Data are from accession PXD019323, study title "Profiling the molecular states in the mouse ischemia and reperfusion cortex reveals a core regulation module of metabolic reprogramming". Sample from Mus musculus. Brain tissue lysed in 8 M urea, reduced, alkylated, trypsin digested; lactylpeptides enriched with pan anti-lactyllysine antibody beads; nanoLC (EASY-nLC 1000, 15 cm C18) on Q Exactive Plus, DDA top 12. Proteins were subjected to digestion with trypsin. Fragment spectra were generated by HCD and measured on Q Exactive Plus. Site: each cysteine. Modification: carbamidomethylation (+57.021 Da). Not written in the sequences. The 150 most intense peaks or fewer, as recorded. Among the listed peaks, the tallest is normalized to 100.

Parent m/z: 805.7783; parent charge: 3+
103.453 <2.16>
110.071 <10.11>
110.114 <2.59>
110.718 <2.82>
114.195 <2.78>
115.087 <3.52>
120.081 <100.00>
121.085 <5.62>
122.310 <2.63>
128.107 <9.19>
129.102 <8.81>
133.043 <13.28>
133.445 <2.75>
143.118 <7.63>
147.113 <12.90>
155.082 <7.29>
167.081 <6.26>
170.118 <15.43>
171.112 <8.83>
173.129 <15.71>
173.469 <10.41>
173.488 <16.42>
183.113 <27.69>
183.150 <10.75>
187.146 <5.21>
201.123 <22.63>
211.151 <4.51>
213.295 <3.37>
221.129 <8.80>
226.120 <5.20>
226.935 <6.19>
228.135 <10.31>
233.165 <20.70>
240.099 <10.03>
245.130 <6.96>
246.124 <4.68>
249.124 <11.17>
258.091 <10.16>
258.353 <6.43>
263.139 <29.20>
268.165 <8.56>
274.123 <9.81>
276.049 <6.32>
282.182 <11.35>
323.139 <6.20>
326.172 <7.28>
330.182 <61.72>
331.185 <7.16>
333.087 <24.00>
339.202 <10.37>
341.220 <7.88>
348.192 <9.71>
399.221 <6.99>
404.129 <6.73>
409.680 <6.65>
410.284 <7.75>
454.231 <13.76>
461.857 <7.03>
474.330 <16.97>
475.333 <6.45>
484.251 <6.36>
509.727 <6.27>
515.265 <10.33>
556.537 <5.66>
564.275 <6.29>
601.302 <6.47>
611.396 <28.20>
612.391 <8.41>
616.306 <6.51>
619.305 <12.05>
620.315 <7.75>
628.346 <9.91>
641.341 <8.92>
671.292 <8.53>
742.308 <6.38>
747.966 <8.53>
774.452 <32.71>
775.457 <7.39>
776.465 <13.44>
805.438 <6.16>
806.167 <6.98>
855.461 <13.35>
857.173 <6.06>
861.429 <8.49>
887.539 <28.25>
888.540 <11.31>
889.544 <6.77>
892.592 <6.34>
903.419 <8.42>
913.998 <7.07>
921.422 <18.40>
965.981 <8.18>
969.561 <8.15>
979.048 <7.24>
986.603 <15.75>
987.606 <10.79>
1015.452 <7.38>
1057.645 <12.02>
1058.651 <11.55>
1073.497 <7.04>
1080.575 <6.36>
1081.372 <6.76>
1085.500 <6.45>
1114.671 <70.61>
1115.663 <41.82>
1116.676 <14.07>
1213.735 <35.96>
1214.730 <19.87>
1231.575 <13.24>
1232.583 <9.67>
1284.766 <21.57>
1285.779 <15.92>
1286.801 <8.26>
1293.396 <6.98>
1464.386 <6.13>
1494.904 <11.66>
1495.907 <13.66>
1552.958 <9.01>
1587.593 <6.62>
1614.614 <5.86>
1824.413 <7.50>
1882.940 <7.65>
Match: VTFLCGDAGPLAVGAVIYHK[hydroxyisobutyryl]LK 90%
Mods: hydroxyisobutyrylation on K20
Elemental formula: C112H179N27O30S
Calculated monoisotopic mass: 2414.3032 Da
Explained intensity: 60%
Bond coverage: 14 of 21
From protein: LanC-like protein 2 (Lancl2, Q9JJK2)
Peak identities: 110.071 = Imm-H; 120.081 = Imm-F; 121.085 = Imm-F 13C; 129.102 = y1-H2O; 133.043 = Imm-C(cam); 143.118 = internal AV-CO; 147.113 = y1; 155.082 = internal GP; 171.112 = internal AV; 173.129 = a2; 183.113 = b2-H2O; 201.123 = b2; 221.129 = internal TF-CO; 226.120 = internal AGP; 228.135 = internal AVG; 249.124 = internal TF; 268.165 = internal GPL; 274.123 = internal LC; 282.182 = internal PLA; 330.182 = b3-H2O; 331.185 = b3-H2O 13C; 333.087 = internal CGD; 339.202 = internal AGPL; 341.220 = internal LAVG; 348.192 = b3; 474.330 = y3; 475.333 = y3 13C; 515.265 = internal YHK[hydroxyisobutyryl]; 611.396 = y4; 628.346 = internal IYHK[hydroxyisobutyryl]; 747.966 = y13++; 774.452 = y5; 775.457 = y5 13C; 776.465 = y14++; 887.539 = y6; 888.540 = y6 13C; 889.544 = y6 13C2; 903.419 = b9-H2O; 921.422 = b9; 969.561 = y7-NH3; 986.603 = y7; 987.606 = y7 13C; 1057.645 = y8; 1058.651 = y8 13C; 1114.671 = y9; 1213.735 = y10; 1214.730 = y10 13C; 1284.766 = y11; 1285.779 = y11 13C; 1494.904 = y13; 1495.907 = y13 13C